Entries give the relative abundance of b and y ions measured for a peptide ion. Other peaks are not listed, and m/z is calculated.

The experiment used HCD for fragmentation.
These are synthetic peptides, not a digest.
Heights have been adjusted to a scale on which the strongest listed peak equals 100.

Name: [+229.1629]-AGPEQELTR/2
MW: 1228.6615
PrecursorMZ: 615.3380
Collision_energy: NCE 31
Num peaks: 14
175.1190 68 y_1
276.1666 6 y_2
301.2073 62 b_1
358.2288 30 b_2
389.2507 59 y_3
584.3242 82 b_4
646.3519 60 y_5
712.3827 29 b_5
775.3945 3 y_6
841.4253 100 b_6
872.4472 31 y_7
929.4687 80 y_8
954.5094 57 b_7
1055.5570 48 b_8

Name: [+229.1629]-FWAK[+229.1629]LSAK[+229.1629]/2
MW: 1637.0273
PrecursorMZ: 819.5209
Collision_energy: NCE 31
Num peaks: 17
376.2757 100 y_1
377.2386 56 b_1
447.3128 34 y_2
502.8470 20 y_5^2
534.3448 56 y_3
538.3656 15 y_6^2
563.3179 32 b_2
631.4053 71 y_7^2
634.3550 32 b_3
647.4290 42 y_4
991.6129 50 b_4
1004.6868 26 y_5
1075.7240 40 y_6
1104.6970 51 b_5
1191.7290 27 b_6
1261.8032 73 y_7
1262.7661 59 b_7

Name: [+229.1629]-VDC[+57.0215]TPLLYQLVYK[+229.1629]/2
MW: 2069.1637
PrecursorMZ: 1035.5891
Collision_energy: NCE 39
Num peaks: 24
329.2386 36 b_1
376.2757 63 y_1
444.2656 100 b_2
539.3391 80 y_2
604.2962 52 b_3
638.4075 35 y_3
683.4208 2 y_9^2
705.3439 74 b_4
751.4915 24 y_4
802.3967 9 b_5
879.5501 16 y_5
915.4807 79 b_6
1028.5648 61 b_7
1042.6134 19 y_6
1155.6975 8 y_7
1191.6282 27 b_8
1268.7816 1 y_8
1319.6866 22 b_9
1365.8344 13 y_9
1432.7708 10 b_10
1466.8820 2 y_10
1531.8391 5 b_11
1626.9127 2 y_11
1741.9396 2 y_12